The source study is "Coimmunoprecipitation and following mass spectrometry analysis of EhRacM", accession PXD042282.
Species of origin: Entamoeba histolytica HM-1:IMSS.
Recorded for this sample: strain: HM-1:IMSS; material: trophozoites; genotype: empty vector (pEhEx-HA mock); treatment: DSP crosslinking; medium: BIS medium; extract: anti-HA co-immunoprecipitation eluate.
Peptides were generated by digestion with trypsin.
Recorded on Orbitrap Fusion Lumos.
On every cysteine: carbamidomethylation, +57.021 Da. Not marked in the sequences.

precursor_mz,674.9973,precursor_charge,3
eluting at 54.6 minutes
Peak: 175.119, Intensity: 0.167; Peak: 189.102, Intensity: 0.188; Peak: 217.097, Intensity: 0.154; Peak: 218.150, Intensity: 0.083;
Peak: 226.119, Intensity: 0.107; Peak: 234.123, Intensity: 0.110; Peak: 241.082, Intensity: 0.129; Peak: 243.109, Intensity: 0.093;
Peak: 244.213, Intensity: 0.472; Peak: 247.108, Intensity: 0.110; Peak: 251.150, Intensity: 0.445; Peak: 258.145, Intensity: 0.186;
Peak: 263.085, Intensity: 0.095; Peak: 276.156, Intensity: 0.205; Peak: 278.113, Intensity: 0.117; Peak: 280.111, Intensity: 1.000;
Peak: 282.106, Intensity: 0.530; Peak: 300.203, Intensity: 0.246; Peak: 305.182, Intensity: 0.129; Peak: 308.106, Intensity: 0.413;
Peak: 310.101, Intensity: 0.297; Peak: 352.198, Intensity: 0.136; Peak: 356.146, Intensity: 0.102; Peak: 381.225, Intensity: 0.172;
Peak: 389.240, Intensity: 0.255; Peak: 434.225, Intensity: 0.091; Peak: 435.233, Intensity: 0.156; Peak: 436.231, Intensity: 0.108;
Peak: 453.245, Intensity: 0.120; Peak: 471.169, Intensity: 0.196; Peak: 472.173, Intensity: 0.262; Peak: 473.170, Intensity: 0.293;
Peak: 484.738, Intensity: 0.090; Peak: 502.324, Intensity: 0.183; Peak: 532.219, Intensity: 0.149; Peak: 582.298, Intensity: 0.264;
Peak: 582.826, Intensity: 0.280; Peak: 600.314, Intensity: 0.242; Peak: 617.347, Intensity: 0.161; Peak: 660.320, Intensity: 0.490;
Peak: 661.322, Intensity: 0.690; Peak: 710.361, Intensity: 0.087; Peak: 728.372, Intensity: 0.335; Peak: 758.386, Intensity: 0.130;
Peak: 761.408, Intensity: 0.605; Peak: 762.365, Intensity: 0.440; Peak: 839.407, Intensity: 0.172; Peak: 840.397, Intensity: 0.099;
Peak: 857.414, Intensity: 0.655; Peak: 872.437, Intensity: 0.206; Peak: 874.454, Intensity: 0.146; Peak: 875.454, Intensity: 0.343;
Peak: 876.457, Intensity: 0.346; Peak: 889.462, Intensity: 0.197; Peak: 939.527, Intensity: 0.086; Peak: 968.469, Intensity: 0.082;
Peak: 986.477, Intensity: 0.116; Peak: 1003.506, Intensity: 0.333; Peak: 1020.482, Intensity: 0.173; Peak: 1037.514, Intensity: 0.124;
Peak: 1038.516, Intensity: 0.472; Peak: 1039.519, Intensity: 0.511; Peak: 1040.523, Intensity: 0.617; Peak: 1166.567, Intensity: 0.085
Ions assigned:
  251.150 b2
  258.145 y2-18
  276.156 y2
  352.198 b3
  389.240 y3
  435.233 b4-18
  436.231 y8-18^2
  453.245 b4
  502.324 y4
  582.298 b5-18
  600.314 b5
  617.347 y5
  710.361 b6-18
  728.372 b6
  761.408 y7
  839.407 b7-18
  857.414 b7
  872.437 y8-17
  889.462 y8
  986.477 y9-17
  1003.506 y9
  1020.482 b8
  1166.567 y10
Candidate peptides:
1. LHTTFQEYNQSGDILEK (confidence 0.99)
Precursor error: +0.3 ppm | Explained intensity: 34% | Bonds covered: 13 of 16 | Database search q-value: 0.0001 | Source protein: Cullin, putative (EHI_118180, C4LZ01) | Location: 470-486 | Measured neutral mass: 2021.970 Da | Residues the ladder does not order: L1-H2, S11-G12, E16-K17